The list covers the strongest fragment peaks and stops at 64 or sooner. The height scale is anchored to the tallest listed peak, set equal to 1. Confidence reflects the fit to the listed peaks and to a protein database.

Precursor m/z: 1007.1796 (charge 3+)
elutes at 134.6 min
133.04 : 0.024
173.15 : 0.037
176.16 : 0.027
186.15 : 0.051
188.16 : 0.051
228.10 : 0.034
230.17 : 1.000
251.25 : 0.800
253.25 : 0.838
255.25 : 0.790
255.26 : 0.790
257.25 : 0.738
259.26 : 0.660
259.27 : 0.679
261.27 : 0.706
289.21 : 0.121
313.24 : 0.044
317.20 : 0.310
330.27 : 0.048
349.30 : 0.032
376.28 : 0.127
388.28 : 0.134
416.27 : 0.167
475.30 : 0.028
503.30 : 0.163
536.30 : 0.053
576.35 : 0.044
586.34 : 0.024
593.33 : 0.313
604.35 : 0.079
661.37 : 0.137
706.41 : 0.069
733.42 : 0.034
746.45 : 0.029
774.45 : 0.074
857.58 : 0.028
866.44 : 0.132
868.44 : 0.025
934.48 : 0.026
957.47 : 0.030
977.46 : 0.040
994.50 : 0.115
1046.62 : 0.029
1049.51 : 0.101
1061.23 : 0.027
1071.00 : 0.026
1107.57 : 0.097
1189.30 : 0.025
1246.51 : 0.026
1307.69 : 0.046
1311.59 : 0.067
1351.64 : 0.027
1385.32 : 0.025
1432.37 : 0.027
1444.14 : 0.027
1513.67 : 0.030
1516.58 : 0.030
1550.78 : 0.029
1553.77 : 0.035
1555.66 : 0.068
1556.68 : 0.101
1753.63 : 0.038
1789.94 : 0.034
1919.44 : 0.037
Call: [TMT6plex]-SVSTGLC[Carbamidomethyl]DFDEDK[TMT6plex]LQC[Carbamidomethyl]IGC[Carbamidomethyl]K[TMT6plex]
Match probability: 99%
Formula: C119[13C]12H214N29[15N]3O42S3; Monoisotopic mass: 3018.5069 Da; Explained intensity: 31%; Protein: Fibronectin type-III domain-containing protein (MGAL_10B055129, A0A8B6G6C6); Taxon: Mytilus galloprovincialis; Residues whose order the peaks leave open: F9-L14
Ions assigned:
230.17	tag ion
593.33	y3
317.20	b1
416.27	b2
503.30	b3
661.37	b5
388.28	a2
866.44	y5
376.28	y1
289.21	a1
994.50	y6
1049.51	b8
604.35	b4
774.45	b6
706.41	y4
536.30	y2
576.35	a4
977.46	y6-NH3
746.45	a6
475.30	a3
934.48	b7
133.04	immonium C(cam)
586.34	b4-H2O

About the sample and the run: Sample species: Mytilus galloprovincialis. The digest was prepared with trypsin. The experiment used LTQ Orbitrap Elite as its mass spectrometer.